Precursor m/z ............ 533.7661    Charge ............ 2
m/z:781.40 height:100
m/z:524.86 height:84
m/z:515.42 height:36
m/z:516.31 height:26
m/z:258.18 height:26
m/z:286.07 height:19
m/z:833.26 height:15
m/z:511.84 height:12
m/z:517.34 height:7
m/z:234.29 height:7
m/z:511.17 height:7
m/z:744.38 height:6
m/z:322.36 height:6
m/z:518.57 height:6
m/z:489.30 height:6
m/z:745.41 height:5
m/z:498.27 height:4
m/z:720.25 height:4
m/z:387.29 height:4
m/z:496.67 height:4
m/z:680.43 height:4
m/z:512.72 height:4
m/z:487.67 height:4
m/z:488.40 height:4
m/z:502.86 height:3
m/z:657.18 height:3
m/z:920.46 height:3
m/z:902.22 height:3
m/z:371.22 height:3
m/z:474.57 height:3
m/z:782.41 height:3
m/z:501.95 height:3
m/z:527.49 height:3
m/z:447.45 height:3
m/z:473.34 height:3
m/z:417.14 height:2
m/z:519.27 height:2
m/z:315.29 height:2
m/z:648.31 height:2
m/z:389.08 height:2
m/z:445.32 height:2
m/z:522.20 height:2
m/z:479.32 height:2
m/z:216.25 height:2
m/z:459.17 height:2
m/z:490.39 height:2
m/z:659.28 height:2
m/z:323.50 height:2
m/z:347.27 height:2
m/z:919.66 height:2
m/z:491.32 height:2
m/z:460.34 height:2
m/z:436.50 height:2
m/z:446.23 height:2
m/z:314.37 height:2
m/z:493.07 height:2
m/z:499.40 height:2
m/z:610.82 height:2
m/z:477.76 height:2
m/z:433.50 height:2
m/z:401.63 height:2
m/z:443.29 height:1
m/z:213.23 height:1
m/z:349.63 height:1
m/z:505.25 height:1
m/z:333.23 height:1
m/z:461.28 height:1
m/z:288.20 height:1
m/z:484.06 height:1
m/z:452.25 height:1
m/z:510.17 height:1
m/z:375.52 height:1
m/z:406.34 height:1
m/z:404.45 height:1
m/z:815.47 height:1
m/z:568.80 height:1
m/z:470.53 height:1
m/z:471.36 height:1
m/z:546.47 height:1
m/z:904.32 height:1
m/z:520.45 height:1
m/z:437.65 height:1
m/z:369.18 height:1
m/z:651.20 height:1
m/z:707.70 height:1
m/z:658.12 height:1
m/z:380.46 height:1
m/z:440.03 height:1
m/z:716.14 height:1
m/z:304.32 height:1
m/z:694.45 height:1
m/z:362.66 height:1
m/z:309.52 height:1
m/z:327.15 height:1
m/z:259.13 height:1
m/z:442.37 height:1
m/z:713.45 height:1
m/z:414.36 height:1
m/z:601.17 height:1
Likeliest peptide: [Carbamidomethyl]-DITM[Oxidation]WLSK (0.85)
Modified residues: carbamidomethylation on the N-terminus and oxidation on M4; Intensity explained: 51%; Cleavages seen: 5 of 7; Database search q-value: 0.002; Observed mass: 1065.518 Da; Order not shown by the fragments: D1-I2, M4-W5
Ion assignments: 234.29 (y2), 258.18 (a2), 286.07 (b2), 387.29 (b3), 524.86 (parent-H2O²⁺), 680.43 (y5), 720.25 (b5), 781.40 (y6), 782.41 (y6 isotope), 833.26 (b6), 920.46 (b7)

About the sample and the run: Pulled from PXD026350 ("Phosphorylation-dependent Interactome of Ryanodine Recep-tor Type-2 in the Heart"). The sample was taken from Mus musculus. The digestion used trypsin. Precursors were fragmented using CID; instrument: LTQ Orbitrap Discovery. Fragment tolerance: 0.5 m/z.